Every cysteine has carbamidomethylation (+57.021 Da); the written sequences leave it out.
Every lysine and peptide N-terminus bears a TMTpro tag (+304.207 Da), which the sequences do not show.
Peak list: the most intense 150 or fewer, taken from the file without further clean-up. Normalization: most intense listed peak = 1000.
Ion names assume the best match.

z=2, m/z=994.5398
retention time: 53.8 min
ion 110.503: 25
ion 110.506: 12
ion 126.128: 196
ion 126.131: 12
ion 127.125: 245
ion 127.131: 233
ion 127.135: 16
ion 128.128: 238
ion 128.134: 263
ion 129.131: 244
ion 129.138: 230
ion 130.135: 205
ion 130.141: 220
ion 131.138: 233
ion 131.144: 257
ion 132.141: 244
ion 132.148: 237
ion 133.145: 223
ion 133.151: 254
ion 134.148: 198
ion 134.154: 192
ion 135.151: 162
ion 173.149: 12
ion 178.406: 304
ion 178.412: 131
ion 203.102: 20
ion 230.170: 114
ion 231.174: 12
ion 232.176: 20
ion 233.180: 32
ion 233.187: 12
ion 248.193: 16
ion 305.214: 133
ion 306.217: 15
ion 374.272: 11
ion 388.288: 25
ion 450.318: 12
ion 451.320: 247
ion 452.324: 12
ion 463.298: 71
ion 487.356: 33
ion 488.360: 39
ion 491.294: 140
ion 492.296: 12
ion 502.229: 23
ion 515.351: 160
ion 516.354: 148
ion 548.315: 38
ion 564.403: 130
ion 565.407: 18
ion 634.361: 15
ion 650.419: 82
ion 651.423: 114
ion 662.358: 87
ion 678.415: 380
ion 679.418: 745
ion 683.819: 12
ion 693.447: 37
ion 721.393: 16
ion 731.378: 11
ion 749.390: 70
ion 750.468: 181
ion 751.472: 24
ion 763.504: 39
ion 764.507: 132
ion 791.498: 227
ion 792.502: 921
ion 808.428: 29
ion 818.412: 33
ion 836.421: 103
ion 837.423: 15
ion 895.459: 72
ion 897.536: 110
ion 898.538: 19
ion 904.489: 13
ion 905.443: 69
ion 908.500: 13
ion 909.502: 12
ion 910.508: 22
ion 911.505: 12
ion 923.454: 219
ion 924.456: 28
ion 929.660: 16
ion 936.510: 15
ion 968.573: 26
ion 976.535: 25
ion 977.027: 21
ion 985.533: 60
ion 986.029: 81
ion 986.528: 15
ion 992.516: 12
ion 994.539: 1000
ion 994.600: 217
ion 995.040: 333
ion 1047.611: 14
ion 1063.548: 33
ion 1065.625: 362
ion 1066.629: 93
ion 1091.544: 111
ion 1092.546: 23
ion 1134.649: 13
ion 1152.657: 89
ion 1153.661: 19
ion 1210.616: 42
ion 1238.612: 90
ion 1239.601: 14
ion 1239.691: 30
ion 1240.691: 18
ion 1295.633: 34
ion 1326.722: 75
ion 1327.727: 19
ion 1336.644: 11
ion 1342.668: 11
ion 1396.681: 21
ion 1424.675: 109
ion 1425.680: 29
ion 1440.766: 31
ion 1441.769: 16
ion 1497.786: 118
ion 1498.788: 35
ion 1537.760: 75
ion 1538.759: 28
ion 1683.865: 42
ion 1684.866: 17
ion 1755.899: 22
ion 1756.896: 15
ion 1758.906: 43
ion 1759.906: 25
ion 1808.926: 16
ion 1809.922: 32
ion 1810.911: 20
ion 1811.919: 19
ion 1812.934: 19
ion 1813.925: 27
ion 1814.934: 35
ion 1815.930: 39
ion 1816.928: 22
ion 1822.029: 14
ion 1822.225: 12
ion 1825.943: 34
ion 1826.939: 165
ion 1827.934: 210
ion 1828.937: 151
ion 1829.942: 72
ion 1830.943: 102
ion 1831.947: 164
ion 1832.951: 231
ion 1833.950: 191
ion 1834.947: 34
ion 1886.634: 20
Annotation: 126.128 -> reporter, 126.131 -> reporter, 127.125 -> reporter, 127.131 -> reporter, 127.135 -> reporter, 128.128 -> reporter, 128.134 -> reporter, 129.131 -> reporter, 129.138 -> reporter, 130.135 -> reporter, 130.141 -> reporter, 131.138 -> reporter, 131.144 -> reporter, 132.141 -> reporter, 132.148 -> reporter, 133.145 -> reporter, 133.151 -> reporter, 134.148 -> reporter, 134.154 -> reporter, 135.151 -> reporter, 305.214 -> whole tag, 306.217 -> whole tag 13C, 451.320 -> y1, 452.324 -> y1 13C, 463.298 -> a1, 491.294 -> b1, 492.296 -> b1 13C, 502.229 -> int. PAFGE, 548.315 -> b2, 564.403 -> y2, 565.407 -> y2 13C, 634.361 -> a3, 662.358 -> b3, 693.447 -> y3, 721.393 -> a4, 731.378 -> b4-H2O, 749.390 -> b4, 750.468 -> y4, 751.472 -> y4 13C, 808.428 -> a5, 818.412 -> b5-H2O, 836.421 -> b5, 837.423 -> b5 13C, 895.459 -> a6, 897.536 -> y5, 898.538 -> y5 13C, 905.443 -> b6-H2O, 923.454 -> b6, 924.456 -> b6 13C, 968.573 -> y6, 985.533 -> precursor-H2O^2, 986.029 -> precursor-NH3^2, 986.528 -> precursor-NH3^2 13C, 994.539 -> precursor^2, 995.040 -> precursor^2 13C, 1047.611 -> y7-H2O, 1063.548 -> a8, 1065.625 -> y7, 1066.629 -> y7 13C, 1091.544 -> b8, 1092.546 -> b8 13C, 1134.649 -> y8-H2O, 1152.657 -> y8, 1153.661 -> y8 13C, 1210.616 -> a9, 1238.612 -> b9, 1239.691 -> y9, 1240.691 -> y9 13C, 1295.633 -> b10, 1326.722 -> y10, 1327.727 -> y10 13C, 1396.681 -> a11, 1424.675 -> b11, 1425.680 -> b11 13C, 1440.766 -> y11, 1441.769 -> y11 13C, 1497.786 -> y12, 1498.788 -> y12 13C, 1537.760 -> b12, 1538.759 -> b12 13C
Leading candidate: WGNSSSPAFGELK (99%)
Bonds covered: 12 of 12; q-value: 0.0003; Taxon: Homo sapiens; Observed mass: 1987.065 Da; Order not fixed by the main ion series: none

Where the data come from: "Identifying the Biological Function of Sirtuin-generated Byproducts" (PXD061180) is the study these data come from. The sample analysed here came from Homo sapiens. The sample: strain: HCT116; material: cell lysate; extract: soluble fraction after 48-58 °C heat gradient; multiplexed treatments: water control, O-acetyl-ADP-ribose, ADP-ribose, nicotinamide, NAD, AMP (1 mM each). Proteins were digested with trypsin. Spectra from Orbitrap Fusion Lumos, fragmentation method HCD.